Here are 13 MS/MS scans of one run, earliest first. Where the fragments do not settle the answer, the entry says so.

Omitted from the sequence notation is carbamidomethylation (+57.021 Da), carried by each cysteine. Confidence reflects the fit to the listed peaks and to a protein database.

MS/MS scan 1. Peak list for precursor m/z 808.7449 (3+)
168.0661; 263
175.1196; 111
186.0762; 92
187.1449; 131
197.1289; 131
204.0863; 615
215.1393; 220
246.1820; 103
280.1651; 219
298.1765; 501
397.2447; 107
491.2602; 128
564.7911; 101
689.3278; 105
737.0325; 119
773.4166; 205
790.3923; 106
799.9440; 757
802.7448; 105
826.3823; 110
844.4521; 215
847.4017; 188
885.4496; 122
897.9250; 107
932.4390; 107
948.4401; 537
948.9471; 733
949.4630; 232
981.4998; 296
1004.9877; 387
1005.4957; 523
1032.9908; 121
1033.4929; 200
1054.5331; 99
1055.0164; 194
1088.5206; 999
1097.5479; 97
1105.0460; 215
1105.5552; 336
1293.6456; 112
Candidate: LTTVLTTHHHWDHAGGNEGLVK via the M+1 peak (almost certain)
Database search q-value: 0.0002
Interpreted peaks: a2 187.1449 | b2-H2O 197.1289 | b2 215.1393 | y2 246.1820 | b3-H2O 298.1765 | b4-H2O 397.2447 | y10²⁺ 491.2602 | y20³⁺ 737.0325 | y8 773.4166 | b13²⁺ 790.3923 | parent-NH3³⁺ 802.7448 | y9 844.4521 | y15²⁺ 847.4017 | y16²⁺ 897.9250 | y17²⁺ 948.4401 | y17²⁺ isotope 948.9471 | y18²⁺ 1004.9877 | y18²⁺ isotope 1005.4957 | b19²⁺ 1032.9908 | b19²⁺ isotope 1033.4929 | y19²⁺ 1054.5331 | y20²⁺ 1105.0460 | y20²⁺ isotope 1105.5552

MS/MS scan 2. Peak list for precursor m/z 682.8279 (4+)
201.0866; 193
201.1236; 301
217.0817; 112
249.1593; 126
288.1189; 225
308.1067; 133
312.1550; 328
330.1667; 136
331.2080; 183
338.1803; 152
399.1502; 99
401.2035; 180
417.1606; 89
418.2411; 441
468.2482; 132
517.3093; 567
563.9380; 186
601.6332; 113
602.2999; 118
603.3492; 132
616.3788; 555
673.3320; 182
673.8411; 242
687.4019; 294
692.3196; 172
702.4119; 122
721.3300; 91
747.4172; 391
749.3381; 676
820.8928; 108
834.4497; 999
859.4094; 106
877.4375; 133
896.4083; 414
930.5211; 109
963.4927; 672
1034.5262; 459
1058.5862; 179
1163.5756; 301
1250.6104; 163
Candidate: SLHTICAYHDKDIYLFGGTNDSAK via the M+2 peak (highly likely)
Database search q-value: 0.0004
Interpreted peaks: b2 201.1236 | b3 338.1803 | y7 692.3196 | b12²⁺ 721.3300 | y8 749.3381 | b14²⁺ 859.4094 | y9 896.4083

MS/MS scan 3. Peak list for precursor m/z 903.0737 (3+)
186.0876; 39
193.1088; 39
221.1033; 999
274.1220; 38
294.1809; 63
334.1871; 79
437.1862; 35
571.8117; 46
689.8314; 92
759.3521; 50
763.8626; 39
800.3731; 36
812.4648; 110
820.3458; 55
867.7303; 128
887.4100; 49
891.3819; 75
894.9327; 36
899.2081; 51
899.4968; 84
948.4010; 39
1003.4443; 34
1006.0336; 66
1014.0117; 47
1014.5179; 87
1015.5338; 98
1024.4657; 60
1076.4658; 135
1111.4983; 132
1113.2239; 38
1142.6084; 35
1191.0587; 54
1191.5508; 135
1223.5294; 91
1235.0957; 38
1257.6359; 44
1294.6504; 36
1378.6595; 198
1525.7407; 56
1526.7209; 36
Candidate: MIEHLETQESEWMETPMASRNR via the M+2 peak (less likely)
Interpreted peaks: y11²⁺ 689.8314 | b9 1111.4983 | y11 1378.6595

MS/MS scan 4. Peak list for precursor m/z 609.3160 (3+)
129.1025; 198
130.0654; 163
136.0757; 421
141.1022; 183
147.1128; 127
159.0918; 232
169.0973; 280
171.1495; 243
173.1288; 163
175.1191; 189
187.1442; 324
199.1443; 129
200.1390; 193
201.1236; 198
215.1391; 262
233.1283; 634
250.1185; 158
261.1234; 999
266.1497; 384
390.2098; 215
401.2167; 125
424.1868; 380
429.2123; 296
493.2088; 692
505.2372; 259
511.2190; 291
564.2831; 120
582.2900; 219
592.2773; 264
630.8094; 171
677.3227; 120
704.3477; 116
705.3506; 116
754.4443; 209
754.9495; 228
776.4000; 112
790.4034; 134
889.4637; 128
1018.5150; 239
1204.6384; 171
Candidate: WSPIHPALFATVDGTGR via the M+1 peak (highly likely)
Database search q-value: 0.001
Interpreted peaks: immonium W 159.0918 | y1 175.1191 | y4 390.2098 | y5 505.2372 | y7 705.3506 | y8 776.4000 | y12 1204.6384

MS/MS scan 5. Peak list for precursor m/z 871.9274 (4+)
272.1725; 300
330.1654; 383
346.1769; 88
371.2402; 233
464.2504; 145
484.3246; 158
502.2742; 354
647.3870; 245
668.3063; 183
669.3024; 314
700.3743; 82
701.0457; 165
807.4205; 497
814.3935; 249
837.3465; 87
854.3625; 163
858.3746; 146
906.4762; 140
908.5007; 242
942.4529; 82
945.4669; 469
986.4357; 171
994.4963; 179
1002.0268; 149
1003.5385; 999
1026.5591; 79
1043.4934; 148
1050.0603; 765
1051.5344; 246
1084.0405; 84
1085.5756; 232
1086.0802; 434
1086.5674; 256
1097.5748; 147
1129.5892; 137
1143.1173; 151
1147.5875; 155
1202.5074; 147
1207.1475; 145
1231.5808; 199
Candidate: FSHDQGSVGASELFDAKPALYNGSPVCYIVPR via the M+3 peak (more likely than not); else FSHDQGSVGASELFDAKPALYN(+0.98)GSPVCYIVPR via the M+2 peak (less likely)
Either deamidation, or the instrument picked a heavier isotope.
Interpreted peaks, assuming the first: y2 272.1725 | int SEL 330.1654 | y3 371.2402 | y4 484.3246 | y8²⁺ 502.2742 | y5 647.3870 | y6 807.4205 | b8 858.3746 | b10 986.4357 | y8 1003.5385 | y10-H2O 1129.5892 | y10 1147.5875 | b12 1202.5074

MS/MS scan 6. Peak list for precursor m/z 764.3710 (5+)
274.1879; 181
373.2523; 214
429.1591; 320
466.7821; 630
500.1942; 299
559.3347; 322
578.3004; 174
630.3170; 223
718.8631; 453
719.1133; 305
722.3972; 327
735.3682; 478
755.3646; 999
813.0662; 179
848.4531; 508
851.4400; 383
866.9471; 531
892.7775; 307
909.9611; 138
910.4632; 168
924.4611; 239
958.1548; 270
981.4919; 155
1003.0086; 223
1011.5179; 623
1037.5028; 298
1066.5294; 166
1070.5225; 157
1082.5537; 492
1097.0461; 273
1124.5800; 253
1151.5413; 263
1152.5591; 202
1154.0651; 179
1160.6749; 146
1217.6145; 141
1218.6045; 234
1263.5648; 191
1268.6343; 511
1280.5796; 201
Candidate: GVYKEHNTSPEINHIVSVMGWGVENGEEYWVVR via the M+3 peak (highly likely)
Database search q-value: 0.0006
Interpreted peaks: y2 274.1879 | y3 373.2523 | y4 559.3347 | y5 722.3972 | b13²⁺ 735.3682 | y6 851.4400 | b16²⁺ 909.9611 | b16²⁺ isotope 910.4632 | b18²⁺ 1003.0086 | y8 1037.5028 | b20²⁺ 1097.0461 | y9 1151.5413 | b22²⁺ 1218.6045 | y10-NH3 1263.5648 | y10 1280.5796

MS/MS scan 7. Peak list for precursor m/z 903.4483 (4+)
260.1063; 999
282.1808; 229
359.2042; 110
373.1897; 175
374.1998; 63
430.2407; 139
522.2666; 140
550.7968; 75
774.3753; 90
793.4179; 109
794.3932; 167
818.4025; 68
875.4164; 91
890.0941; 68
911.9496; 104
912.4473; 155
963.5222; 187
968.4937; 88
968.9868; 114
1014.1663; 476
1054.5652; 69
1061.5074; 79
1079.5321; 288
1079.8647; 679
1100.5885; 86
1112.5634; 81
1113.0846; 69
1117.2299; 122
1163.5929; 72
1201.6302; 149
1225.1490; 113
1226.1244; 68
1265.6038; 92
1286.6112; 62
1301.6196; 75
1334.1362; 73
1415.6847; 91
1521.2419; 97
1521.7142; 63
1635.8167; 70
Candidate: VCIPVPLYHCFGMVLGSFACVTHGITAVYPSR via the M+2 peak (highly likely)
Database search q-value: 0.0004
Interpreted peaks: b2 260.1063 | y3 359.2042 | b3 373.1897 | y4 522.2666 | y10²⁺ 550.7968 | y7 793.4179 | y17²⁺ 911.9496 | y17²⁺ isotope 912.4473 | y9 963.5222 | y18²⁺ 968.4937 | y18²⁺ isotope 968.9868 | y27³⁺ 1014.1663 | y29³⁺ 1079.5321 | y29³⁺ isotope 1079.8647 | y10 1100.5885 | y30³⁺ 1117.2299 | y11 1201.6302 | y23²⁺ 1265.6038 | y24²⁺ 1334.1362 | y25²⁺ 1415.6847

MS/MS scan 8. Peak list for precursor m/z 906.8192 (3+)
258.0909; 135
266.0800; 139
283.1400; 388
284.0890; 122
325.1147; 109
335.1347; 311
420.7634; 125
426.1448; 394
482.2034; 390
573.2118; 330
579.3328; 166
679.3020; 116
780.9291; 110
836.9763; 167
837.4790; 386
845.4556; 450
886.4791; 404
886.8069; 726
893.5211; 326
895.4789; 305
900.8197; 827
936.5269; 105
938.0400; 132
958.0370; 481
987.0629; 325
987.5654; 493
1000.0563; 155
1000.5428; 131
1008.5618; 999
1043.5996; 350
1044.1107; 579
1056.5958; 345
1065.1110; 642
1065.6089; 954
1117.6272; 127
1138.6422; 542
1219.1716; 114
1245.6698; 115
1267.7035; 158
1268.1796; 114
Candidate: QGPCFLTELIQTIFTEQRPK(+43.01)IR (less likely)
Interpreted peaks: int PC 258.0909 | b3 283.1400 | y6²⁺ 420.7634 | b4-NH3 426.1448 | b5-NH3 573.2118 | y13²⁺ 836.9763 | y14²⁺ 893.5211 | parent-H2O³⁺ 900.8197 | y15²⁺ 958.0370 | y16-NH3²⁺ 1000.0563 | y16²⁺ 1008.5618 | y17-NH3²⁺ 1056.5958 | y17²⁺ 1065.1110 | y17²⁺ isotope 1065.6089 | y18²⁺ 1138.6422

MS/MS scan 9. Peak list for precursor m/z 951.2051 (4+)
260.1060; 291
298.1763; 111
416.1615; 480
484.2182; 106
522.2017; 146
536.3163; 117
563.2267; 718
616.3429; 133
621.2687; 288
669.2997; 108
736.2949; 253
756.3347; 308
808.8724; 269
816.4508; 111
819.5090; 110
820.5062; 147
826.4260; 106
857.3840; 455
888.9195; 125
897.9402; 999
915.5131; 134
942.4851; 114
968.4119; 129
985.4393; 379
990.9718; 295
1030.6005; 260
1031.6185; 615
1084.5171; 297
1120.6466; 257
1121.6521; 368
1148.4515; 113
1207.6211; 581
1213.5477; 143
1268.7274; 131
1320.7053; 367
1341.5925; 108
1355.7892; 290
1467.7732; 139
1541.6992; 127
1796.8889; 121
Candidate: CVFDVDPEEGLTLTELWPGVSIQEVQTSTGCGFK via the M+3 peak (highly likely)
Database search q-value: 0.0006
Interpreted peaks: b2 260.1060 | y9-H2O²⁺ 484.2182 | b4 522.2017 | b5 621.2687 | y6 669.2997 | b6 736.2949 | y7 756.3347 | y8 857.3840 | y17-H2O²⁺ 888.9195 | y17²⁺ 897.9402 | y9-NH3 968.4119 | y9 985.4393 | y18²⁺ 990.9718 | y10 1084.5171 | b10 1148.4515 | y11 1213.5477 | y12 1341.5925

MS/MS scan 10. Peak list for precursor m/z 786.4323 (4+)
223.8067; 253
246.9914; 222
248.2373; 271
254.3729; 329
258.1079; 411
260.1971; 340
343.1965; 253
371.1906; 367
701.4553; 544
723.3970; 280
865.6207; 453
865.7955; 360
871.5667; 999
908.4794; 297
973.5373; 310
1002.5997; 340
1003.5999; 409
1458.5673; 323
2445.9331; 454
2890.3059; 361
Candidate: AADLVATVGQNNPYSQAVLVQMGIVQTLLK via the M+1 peak (about even)
Interpreted peaks: b3 258.1079 | y2 260.1971 | a4 343.1965 | b4 371.1906 | y6 701.4553 | b8-H2O 723.3970 | y8 871.5667 | b10-H2O 908.4794 | y9 1002.5997 | y9 isotope 1003.5999

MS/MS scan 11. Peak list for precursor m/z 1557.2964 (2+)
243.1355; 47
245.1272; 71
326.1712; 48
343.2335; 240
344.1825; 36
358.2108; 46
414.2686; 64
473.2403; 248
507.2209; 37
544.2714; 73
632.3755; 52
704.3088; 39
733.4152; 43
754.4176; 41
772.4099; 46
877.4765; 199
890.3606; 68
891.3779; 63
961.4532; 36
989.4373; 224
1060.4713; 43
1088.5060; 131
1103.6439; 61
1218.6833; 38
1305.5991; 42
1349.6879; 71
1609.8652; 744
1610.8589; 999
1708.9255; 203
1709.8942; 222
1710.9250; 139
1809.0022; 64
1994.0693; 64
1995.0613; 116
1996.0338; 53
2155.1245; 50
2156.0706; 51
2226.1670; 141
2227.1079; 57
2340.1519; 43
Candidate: IETAPFLDACGEVVPFFDLLGSTAFAPVK via the M+2 peak (highly likely)
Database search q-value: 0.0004
Interpreted peaks: b2 243.1355 | b3-H2O 326.1712 | y3 343.2335 | b3 344.1825 | int PFL 358.2108 | y4 414.2686 | int PFLD 473.2403 | int PFFD 507.2209 | y6 632.3755 | int PFLDAC 704.3088 | y7 733.4152 | b7-H2O 754.4176 | b7 772.4099 | y9 877.4765 | y11 1103.6439 | y12 1218.6833 | y15 1609.8652 | y15 isotope 1610.8589 | y16 1708.9255 | y19 1994.0693 | y19 isotope 1995.0613 | y22 2340.1519

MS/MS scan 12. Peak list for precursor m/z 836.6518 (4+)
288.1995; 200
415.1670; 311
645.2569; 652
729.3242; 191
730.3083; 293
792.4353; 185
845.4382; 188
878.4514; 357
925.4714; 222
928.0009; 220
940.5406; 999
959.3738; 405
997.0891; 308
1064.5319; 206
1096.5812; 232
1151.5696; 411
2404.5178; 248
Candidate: VPECTQDEMQAAVDAAAAAFLSWSESSVLTR via the M+3 peak (about even)
Interpreted peaks: y8 878.4514 | b8 959.3738 | y9 1064.5319 | y10 1151.5696

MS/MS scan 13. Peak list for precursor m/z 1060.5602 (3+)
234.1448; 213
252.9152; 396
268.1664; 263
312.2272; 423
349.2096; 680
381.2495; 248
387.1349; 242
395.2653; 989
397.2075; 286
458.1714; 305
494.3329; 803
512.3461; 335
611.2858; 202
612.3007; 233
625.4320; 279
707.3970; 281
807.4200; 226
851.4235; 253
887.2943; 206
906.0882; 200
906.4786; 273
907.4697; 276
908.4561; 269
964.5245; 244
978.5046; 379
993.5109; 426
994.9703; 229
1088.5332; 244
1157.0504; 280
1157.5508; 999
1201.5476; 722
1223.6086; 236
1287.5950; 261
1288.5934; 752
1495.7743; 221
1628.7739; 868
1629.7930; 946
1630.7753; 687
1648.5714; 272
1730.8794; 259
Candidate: LVVISLPVPVAEMTTPLMYMSWLEMLSK via the M+1 peak (highly likely)
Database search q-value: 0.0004
Interpreted peaks: y2 234.1448 | int PVA 268.1664 | b3 312.2272 | int PVAE 397.2075 | b5-H2O 494.3329 | b5 512.3461 | b6 625.4320 | y7 906.4786 | y8 993.5109 | y10 1287.5950 | y10 isotope 1288.5934 | y13 1628.7739

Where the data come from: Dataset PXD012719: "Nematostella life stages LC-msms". Material from Nematostella vectensis was analysed. Proteins were subjected to digestion with trypsin. For these measurements the instrument was Q Exactive and fragmentation was done by HCD.